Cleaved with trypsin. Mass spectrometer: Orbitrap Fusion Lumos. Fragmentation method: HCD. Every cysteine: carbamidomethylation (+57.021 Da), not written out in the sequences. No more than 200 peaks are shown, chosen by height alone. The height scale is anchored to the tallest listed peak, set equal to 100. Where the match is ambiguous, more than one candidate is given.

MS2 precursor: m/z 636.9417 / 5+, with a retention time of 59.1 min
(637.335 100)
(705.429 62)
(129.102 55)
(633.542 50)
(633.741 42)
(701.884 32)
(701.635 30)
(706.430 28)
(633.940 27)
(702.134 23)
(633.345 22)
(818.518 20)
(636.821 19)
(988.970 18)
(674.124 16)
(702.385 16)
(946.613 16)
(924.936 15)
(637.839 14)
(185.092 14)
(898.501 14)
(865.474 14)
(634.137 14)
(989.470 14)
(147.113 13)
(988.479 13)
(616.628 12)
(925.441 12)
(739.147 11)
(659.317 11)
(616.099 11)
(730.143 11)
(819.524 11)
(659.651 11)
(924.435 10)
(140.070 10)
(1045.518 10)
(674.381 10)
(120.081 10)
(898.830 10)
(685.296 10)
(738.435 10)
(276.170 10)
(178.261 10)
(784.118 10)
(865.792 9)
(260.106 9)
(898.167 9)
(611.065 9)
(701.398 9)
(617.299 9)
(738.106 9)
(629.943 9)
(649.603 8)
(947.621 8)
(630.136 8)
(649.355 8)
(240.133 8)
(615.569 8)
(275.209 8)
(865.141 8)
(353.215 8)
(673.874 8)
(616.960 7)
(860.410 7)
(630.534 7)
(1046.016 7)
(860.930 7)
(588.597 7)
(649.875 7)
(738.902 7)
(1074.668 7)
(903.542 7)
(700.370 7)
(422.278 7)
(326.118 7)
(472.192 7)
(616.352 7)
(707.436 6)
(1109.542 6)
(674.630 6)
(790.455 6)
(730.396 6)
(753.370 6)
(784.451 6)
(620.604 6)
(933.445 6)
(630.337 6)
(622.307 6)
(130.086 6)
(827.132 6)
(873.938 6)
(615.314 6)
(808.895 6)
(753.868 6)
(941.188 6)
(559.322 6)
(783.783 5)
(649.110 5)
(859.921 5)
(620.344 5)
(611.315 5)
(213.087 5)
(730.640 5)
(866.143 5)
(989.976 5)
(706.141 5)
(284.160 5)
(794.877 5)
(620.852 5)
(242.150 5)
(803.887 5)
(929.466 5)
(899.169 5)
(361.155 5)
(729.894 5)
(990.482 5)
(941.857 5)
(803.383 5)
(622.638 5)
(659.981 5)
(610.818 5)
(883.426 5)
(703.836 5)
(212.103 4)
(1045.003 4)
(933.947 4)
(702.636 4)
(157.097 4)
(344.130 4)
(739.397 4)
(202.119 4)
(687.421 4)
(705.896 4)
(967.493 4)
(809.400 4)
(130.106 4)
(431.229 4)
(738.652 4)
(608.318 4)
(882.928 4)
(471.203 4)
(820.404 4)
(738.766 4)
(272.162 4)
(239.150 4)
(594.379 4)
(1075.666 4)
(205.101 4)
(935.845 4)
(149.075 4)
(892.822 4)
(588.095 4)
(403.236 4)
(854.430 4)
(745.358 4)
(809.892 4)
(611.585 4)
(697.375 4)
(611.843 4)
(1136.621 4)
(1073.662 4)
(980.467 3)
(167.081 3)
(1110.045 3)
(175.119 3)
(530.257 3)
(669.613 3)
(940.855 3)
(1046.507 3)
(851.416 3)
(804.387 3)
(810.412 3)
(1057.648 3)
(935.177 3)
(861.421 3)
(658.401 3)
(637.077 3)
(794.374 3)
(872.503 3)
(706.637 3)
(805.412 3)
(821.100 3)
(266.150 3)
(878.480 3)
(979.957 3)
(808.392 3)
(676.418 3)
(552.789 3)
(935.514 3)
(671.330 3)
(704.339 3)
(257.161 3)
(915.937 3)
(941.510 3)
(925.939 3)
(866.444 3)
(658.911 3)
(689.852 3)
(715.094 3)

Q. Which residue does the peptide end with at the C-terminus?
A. K (lysine).

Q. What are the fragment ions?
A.
120.08  immonium F
129.10  y1-H2O
130.09  y1-NH3
130.11  y1-H2O M+1
147.11  y1
202.12  a2
212.10  b2-H2O
213.09  b2-NH3
266.15  int(PSV-H2O)
275.21  y2
284.16  int(PSV)
344.13  b3-NH3
353.22  y6²⁺
361.16  b3
422.28  y3
431.23  int(PSVF)
471.20  b4-H2O
472.19  b4-NH3
559.32  int(PSVFK)
594.38  y10²⁺
633.35  precursor-H2O⁵⁺
633.54  precursor-NH3⁵⁺
633.74  precursor-NH3⁵⁺ M+1
633.94  precursor-NH3⁵⁺ M+2
634.14  precursor-NH3⁵⁺ M+3
658.40  y11²⁺
685.30  b6-H2O
687.42  y6-H2O
705.43  y6
706.43  y6 M+1
707.44  y6 M+2
738.11  y19³⁺
738.44  y19³⁺ M+1
738.77  y19³⁺ M+2
783.78  y20³⁺
784.12  y20³⁺ M+1
784.45  y20³⁺ M+2
803.38  b14-H2O²⁺
803.89  b14-H2O²⁺ M+1
804.39  b14-H2O²⁺ M+2
818.52  y7
819.52  y7 M+1
859.92  b15-H2O²⁺
860.41  b15-NH3²⁺
865.14  y22³⁺
865.47  y22³⁺ M+1
898.17  y23³⁺
898.50  y23³⁺ M+1
898.83  y23³⁺ M+2
899.17  y23³⁺ M+3
924.44  b16-H2O²⁺
924.94  b16-NH3²⁺
925.44  b16-NH3²⁺ M+1
925.94  b16-NH3²⁺ M+2
933.45  b16²⁺
933.95  b16²⁺ M+1
940.86  y24³⁺
941.19  y24³⁺ M+1
946.61  y8
947.62  y8 M+1
988.48  b17-H2O²⁺
988.97  b17-NH3²⁺
989.47  b17-NH3²⁺ M+1
989.98  b17-NH3²⁺ M+2
990.48  b17-NH3²⁺ M+3
1045.00  b18-H2O²⁺
1045.52  b18-NH3²⁺
1046.02  b18-NH3²⁺ M+1
1057.65  y9-NH3
1074.67  y9
1075.67  y9 M+1
1109.54  b19-NH3²⁺
1110.05  b19-NH3²⁺ M+1

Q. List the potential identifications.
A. QTMQVDEHARPQTTLEQLQKLPSVFKK, 99%